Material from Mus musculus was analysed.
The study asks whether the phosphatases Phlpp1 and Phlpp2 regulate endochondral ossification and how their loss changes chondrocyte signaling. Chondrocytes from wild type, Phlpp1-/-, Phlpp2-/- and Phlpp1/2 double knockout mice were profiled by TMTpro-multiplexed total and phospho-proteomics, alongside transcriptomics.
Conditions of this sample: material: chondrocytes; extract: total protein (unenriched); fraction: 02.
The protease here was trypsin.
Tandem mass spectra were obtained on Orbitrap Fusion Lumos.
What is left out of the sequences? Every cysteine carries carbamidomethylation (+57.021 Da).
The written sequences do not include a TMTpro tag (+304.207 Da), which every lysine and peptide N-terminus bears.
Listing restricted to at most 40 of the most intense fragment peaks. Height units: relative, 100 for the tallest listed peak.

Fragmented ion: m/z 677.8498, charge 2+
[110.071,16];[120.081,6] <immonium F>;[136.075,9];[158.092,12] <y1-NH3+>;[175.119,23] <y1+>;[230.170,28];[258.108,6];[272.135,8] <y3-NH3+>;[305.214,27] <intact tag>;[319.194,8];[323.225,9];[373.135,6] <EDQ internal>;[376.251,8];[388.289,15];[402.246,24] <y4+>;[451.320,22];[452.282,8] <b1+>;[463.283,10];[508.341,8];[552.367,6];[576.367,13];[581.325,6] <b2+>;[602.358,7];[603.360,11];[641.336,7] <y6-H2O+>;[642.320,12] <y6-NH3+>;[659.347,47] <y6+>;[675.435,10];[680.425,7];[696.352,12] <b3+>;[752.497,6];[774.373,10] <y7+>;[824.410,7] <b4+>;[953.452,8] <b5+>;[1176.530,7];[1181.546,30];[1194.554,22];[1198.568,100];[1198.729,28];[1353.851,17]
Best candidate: FEDQELGGR (confidence 0.99)
PTMs: only the fixed ones
Precursor mass error: +0.1 ppm
Intensity explained: 36%
Cleavages seen: 6 of 8
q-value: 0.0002
Protein match: Tyrosine-protein kinase BAZ1B (Baz1b, Q9Z277)
Taxon: Mus musculus